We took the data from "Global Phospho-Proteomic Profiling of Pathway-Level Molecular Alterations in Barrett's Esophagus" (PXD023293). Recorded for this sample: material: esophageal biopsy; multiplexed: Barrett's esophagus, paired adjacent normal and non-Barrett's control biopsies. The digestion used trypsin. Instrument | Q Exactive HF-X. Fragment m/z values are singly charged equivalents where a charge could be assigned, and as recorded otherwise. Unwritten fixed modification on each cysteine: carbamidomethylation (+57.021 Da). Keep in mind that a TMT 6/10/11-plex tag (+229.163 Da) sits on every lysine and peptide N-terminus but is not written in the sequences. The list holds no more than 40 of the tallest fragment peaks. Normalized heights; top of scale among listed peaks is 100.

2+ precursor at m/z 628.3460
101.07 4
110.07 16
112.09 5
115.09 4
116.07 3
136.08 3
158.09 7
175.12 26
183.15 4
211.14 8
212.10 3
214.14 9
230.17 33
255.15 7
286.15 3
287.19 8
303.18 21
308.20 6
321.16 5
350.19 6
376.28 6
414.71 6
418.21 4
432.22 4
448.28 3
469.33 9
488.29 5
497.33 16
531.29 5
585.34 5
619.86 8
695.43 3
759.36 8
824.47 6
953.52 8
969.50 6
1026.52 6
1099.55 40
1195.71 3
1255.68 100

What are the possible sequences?
GPLPTEEQR
ID confidence: high

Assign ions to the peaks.
101.07	imm Q
112.09	imm R-NH3
158.09	y1-NH3
175.12	y1
230.17	tag ion
286.15	y2-NH3
287.19	b1
303.18	y2
308.20	internal-PLP
432.22	y3
469.33	a3
497.33	b3
695.43	b5
759.36	y6
824.47	b6
953.52	b7
969.50	y8
1255.68	parent

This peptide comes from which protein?
Plectin (PLEC, Q15149), residues 130 to 138.

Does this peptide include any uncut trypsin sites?
No.

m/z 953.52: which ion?
The ion b7 accounts for m/z 953.52: the first 7 residues (GPLPTEE), charge 1+.

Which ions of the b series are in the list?
b1, b3, b5, b6 and b7.